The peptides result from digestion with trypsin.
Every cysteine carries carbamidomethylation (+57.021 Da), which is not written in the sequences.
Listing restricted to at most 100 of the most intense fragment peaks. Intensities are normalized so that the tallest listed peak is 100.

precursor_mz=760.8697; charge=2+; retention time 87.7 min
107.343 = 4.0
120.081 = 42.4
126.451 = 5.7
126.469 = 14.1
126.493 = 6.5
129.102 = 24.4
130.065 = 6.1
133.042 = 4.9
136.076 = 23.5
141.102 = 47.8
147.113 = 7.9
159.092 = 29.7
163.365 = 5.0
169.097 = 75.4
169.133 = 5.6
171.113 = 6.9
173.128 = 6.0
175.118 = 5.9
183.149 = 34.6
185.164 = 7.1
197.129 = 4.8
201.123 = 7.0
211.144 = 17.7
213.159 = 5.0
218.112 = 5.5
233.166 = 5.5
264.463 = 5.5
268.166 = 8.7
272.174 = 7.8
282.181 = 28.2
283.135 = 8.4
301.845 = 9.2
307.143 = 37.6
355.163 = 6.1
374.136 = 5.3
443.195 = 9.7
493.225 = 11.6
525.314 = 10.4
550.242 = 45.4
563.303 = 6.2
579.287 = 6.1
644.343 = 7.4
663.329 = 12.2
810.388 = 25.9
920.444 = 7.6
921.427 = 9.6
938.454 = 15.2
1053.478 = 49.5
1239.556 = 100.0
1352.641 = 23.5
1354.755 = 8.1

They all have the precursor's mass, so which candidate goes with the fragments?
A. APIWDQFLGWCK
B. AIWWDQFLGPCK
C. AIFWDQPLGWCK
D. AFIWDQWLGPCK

Chosen: A (APIWDQFLGWCK).

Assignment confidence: firm
Peaks accounted for:
147.113	y1+
307.143	y2+
493.225	y3+
550.242	y4+
663.329	y5+
810.388	y6+
938.454	y7+
1053.478	y8+
1239.556	y9+
1352.641	y10+
169.097	b2+
282.181	b3+
129.102	y1-H2O+
921.427	y7-NH3+
141.102	a2+
171.113	int(LG)
183.149	int(PI-CO)
211.144	int(PI)
120.081	F immonium
133.042	C(cam) immonium
159.092	W immonium